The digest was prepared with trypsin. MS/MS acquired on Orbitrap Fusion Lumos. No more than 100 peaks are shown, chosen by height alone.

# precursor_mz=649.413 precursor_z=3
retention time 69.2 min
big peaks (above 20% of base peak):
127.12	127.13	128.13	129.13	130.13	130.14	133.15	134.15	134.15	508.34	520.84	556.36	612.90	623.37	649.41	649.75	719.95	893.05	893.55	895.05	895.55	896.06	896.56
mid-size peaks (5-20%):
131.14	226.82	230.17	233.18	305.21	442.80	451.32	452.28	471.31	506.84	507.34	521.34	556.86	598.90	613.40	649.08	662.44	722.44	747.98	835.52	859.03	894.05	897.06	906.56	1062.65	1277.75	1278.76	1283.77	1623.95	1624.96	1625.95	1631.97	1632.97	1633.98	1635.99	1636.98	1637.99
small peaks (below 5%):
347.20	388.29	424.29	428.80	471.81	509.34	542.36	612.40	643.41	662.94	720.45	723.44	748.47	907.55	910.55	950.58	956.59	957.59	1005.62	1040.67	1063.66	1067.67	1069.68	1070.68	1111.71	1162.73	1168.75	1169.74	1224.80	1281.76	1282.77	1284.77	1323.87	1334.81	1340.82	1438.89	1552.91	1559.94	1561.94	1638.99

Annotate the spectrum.
m/z 127.12: reporter
m/z 127.13: reporter
m/z 128.13: reporter
m/z 129.13: reporter
m/z 130.13: reporter
m/z 130.14: reporter
m/z 131.14: reporter
m/z 133.15: reporter
m/z 134.15: reporter
m/z 134.15: reporter
m/z 305.21: intact tag
m/z 424.29: a1
m/z 442.80: b2^2
m/z 451.32: y1
m/z 452.28: b1
m/z 471.31: b3^2
m/z 471.81: b3^2 13C
m/z 508.34: y2
m/z 509.34: y2 13C
m/z 520.84: b4^2
m/z 521.34: b4^2 13C
m/z 556.36: b5^2
m/z 556.86: b5^2 13C
m/z 612.90: b6^2
m/z 613.40: b6^2 13C
m/z 623.37: y3
m/z 643.41: precursor-H2O^3
m/z 649.41: precursor^3
m/z 649.75: precursor^3 13C
m/z 662.44: b7^2
m/z 662.94: b7^2 13C
m/z 719.95: b8^2
m/z 720.45: b8^2 13C
m/z 722.44: y4
m/z 723.44: y4 13C
m/z 747.98: y9^2
m/z 748.47: y9^2 13C
m/z 835.52: y5
m/z 906.56: y6
m/z 907.55: y6 13C
m/z 1005.62: y7
m/z 1040.67: b4
m/z 1062.65: y8
m/z 1063.66: y8 13C
m/z 1111.71: b5
m/z 1224.80: b6
m/z 1323.87: b7
m/z 1438.89: b8

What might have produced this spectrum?
  [TMTpro]-FK[TMTpro]GVALVDGK[TMTpro]: 99%

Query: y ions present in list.
y1, y2, y3, y4, y5, y6, y7, y8 and y9.